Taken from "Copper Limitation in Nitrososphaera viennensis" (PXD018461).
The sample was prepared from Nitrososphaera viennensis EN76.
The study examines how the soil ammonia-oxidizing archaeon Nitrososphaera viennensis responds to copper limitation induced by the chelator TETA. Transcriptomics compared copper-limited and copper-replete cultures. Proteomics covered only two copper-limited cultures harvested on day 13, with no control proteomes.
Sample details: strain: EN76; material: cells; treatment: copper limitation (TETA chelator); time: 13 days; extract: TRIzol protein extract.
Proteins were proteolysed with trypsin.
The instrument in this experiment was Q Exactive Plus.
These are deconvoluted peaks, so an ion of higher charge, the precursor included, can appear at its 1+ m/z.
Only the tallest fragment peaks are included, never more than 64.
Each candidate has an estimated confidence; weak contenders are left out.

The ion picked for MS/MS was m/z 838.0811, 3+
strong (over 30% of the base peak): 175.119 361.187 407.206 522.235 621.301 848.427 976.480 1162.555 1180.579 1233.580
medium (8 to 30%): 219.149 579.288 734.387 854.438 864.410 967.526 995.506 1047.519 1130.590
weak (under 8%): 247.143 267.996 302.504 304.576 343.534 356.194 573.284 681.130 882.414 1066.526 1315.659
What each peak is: 175.119 [y1], 356.194 [int QNL], 407.206 [y3], 522.235 [y4], 579.288 [b5], 621.301 [y5], 734.387 [y6], 848.427 [y7], 864.410 [b8-H2O], 882.414 [b8], 976.480 [y8], 995.506 [b9], 1047.519 [y9], 1066.526 [b10], 1162.555 [y10], 1180.579 [b12], 1233.580 [y11]
Call: VDNHLAMTIAGGVADAQNLVDTMR
Confidence: 99%
PTMs: none
Elemental formula: C104H174N32O36S2
Monoisotopic mass: 2511.2210 Da
Error: +0.2 ppm
Intensity explained: 78%
Bond coverage: 15 of 23
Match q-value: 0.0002
Source protein: Proteasome subunit beta (psmB2, A0A060HI51)
Species: Nitrososphaera viennensis